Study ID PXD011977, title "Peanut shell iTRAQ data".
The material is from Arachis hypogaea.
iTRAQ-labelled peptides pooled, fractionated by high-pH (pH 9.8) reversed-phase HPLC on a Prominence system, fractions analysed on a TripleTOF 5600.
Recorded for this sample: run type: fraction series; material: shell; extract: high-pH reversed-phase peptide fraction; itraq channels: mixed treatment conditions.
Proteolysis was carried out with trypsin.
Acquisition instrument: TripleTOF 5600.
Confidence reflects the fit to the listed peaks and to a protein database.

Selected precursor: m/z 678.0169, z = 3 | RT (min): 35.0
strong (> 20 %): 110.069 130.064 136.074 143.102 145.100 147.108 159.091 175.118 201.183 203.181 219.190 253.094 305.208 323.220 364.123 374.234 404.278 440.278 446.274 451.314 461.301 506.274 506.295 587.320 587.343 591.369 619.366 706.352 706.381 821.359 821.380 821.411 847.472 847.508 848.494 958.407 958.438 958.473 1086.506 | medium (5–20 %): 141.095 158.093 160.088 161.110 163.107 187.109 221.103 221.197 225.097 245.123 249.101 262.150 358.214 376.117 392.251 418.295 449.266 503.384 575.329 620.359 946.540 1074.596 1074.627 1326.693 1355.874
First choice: [iTRAQ8plex]-SGGLLDVQHDMEALSR
Estimated probability: 99%
PTMs: an iTRAQ 8-plex tag on the N-terminus
Molecular formula: C78[13C]7H142N25[15N]O29S
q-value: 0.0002
Order taken from the database: L5-D6, M11-E12, A13-L14
Annotation: 110.069 is Imm-H; 158.093 is y1-NH3+; 175.118 is y1+; 245.123 is y2-NH3+; 262.150 is y2+; 358.214 is y3-NH3+; 376.117 is DME internal; 392.251 is b1+; 446.274 is y4+; 449.266 is b2+; 506.295 is b3+; 619.366 is b4+; 706.352 is y6+; 821.380 is y7+; 847.472 is b6+; 946.540 is b7+; 958.438 is y8+; 1074.596 is b8+; 1086.506 is y9+; 1326.693 is b10+